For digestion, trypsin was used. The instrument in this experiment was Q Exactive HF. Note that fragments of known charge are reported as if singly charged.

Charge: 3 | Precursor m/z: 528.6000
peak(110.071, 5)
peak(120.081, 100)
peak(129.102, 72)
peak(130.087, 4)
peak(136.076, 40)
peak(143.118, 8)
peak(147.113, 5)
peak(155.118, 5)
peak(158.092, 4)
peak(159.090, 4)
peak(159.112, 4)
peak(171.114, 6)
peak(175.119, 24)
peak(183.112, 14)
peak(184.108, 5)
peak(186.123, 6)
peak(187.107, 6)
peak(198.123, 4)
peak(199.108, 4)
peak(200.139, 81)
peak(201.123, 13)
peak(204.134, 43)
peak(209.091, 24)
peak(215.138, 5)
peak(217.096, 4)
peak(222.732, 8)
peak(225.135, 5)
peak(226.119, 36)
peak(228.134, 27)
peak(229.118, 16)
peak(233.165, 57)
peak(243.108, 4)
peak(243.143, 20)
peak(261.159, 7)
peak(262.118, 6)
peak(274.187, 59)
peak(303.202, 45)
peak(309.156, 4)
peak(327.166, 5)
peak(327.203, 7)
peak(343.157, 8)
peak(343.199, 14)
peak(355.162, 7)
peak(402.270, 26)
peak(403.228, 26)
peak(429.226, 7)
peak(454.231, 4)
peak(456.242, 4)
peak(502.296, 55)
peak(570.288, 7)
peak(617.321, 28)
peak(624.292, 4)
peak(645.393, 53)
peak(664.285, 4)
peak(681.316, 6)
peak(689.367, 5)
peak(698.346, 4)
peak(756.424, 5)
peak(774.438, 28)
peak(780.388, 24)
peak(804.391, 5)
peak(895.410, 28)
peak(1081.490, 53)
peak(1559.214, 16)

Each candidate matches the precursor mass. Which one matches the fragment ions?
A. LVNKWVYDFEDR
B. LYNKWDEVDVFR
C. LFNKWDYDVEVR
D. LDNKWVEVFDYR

Answer: C, LFNKWDYDVEVR. b and y ion matches: 2 for A, 1 for B, 11 for C and 3 for D.

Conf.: very strong
Labelled peaks:
175.119,y1
274.187,y2
403.228,y3
502.296,y4
617.321,y5
780.388,y6
895.410,y7
1081.490,y8
261.159,b2
689.367,b5
804.391,b6
158.092,y1-NH3
243.143,b4-H2O 2+
233.165,a2
201.123,internal-VE-CO
229.118,internal-VE
262.118,internal-FN
429.226,internal-NKW
120.081,imm. F
136.076,imm. Y
159.090,imm. W